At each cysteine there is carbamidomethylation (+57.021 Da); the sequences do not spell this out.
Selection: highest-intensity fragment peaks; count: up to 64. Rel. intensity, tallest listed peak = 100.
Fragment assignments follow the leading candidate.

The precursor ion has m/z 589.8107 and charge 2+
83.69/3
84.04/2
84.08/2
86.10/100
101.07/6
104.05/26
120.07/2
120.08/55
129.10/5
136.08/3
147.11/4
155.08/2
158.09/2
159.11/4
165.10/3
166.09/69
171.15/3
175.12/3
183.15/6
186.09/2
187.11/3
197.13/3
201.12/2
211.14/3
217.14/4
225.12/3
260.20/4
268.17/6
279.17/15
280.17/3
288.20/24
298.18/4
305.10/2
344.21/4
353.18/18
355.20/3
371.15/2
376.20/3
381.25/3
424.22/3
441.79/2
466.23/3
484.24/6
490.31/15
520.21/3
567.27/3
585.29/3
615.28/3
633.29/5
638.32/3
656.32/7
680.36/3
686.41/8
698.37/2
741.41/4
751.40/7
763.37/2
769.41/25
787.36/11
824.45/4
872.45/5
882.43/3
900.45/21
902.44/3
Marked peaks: y1 +F 166.09; y2 +I 279.17; b2 +LP 211.14; b3 +G 268.17; b4 +I 381.25; b7 +SET 698.37; b8 +A 769.41; b9 +M 900.45; b7-H2O 680.36; b8-H2O 751.40; b9-H2O 882.43; a2 183.15; a8 741.41; int. PG 155.08; int. IS 201.12; int. PGIS 355.20; int. PGISE 484.24; int. PGISET 585.29; immonium E-H2O 84.04; immonium L/I 86.10; immonium M 104.05; immonium F 120.08
Ranking:
  LPGISETAMIF | 99%
Monoisotopic mass: 1177.6053 Da; Cleavages seen: 7 of 10; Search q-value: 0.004; Organism: Psylliodes chrysocephalus

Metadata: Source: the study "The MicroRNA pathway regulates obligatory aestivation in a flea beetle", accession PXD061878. Sample origin: Psylliodes chrysocephalus. Sample conditions: material: whole body, adult females (pool of 4). The enzyme used for digestion was trypsin. The instrument was Q Exactive, and the fragmentation method was HCD.